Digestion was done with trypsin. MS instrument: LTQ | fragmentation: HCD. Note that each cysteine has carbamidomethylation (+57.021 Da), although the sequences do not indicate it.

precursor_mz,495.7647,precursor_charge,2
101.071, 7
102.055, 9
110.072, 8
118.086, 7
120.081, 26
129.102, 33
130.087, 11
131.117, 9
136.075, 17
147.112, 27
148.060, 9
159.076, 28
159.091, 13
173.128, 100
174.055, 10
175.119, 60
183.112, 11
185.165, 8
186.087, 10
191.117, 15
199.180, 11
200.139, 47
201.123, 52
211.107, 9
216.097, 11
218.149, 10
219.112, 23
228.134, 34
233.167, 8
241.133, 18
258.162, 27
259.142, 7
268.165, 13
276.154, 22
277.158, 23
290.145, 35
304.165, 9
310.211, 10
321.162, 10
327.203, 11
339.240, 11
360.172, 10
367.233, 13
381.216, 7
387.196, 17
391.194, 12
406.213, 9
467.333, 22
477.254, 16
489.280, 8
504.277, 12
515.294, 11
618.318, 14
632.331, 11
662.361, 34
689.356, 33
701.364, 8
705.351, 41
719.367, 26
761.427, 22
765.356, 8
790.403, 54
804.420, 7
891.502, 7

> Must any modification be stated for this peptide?
No, there is none to report.

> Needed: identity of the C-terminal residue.
R, arginine.

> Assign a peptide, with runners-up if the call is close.
SLASQISER
Probability correct: 99%

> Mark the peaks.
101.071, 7 [immonium Q]
102.055, 9 [immonium E]
110.072, 8 [none]
118.086, 7 [none]
120.081, 26 [none]
129.102, 33 [none]
130.087, 11 [none]
131.117, 9 [none]
136.075, 17 [none]
147.112, 27 [none]
148.060, 9 [none]
159.076, 28 [none]
159.091, 13 [none]
173.128, 100 [a2]
174.055, 10 [none]
175.119, 60 [y1]
183.112, 11 [b2-18]
185.165, 8 [none]
186.087, 10 [none]
191.117, 15 [none]
199.180, 11 [none]
200.139, 47 [none]
201.123, 52 [b2]
211.107, 9 [none]
216.097, 11 [none]
218.149, 10 [none]
219.112, 23 [none]
228.134, 34 [none]
233.167, 8 [none]
241.133, 18 [none]
258.162, 27 [none]
259.142, 7 [none]
268.165, 13 [none]
276.154, 22 [none]
277.158, 23 [none]
290.145, 35 [none]
304.165, 9 [y2]
310.211, 10 [none]
321.162, 10 [none]
327.203, 11 [none]
339.240, 11 [none]
360.172, 10 [none]
367.233, 13 [none]
381.216, 7 [none]
387.196, 17 [y7-17^2]
391.194, 12 [y3]
406.213, 9 [none]
467.333, 22 [none]
477.254, 16 [none]
489.280, 8 [none]
504.277, 12 [y4]
515.294, 11 [none]
618.318, 14 [none]
632.331, 11 [y5]
662.361, 34 [none]
689.356, 33 [none]
701.364, 8 [y6-18]
705.351, 41 [none]
719.367, 26 [y6]
761.427, 22 [none]
765.356, 8 [none]
790.403, 54 [y7]
804.420, 7 [none]
891.502, 7 [none]

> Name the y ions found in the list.
y1, y2, y3, y4, y5, y6 and y7.

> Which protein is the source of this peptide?
GDT1-like protein 4 (At1g25520, Q9C6M1), residues 198 to 206; the same sequence is also encoded elsewhere (other genes: 3).

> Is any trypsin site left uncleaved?
None present.

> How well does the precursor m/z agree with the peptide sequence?
By calculation the m/z is 495.7644, which means an error of +0.7 ppm.